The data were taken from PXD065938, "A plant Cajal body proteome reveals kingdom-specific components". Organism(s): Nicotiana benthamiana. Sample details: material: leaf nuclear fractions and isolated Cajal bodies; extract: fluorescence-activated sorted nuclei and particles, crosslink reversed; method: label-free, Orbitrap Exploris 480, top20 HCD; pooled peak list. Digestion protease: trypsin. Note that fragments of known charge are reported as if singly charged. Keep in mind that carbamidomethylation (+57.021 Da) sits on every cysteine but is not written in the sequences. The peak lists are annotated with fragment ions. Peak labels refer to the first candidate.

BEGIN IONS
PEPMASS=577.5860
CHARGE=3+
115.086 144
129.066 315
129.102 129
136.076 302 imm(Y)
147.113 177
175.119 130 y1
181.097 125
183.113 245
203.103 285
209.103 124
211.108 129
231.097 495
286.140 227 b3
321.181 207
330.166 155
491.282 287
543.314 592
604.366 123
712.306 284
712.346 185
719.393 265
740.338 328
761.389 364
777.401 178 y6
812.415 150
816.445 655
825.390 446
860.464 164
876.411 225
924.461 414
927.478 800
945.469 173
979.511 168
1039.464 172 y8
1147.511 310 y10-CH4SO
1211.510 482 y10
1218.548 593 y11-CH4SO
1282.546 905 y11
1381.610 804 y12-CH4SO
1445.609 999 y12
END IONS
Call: DGLYAGDM(+15.99)DSFDRPR
P(correct): 65%
Alternatives: something unlisted - 35%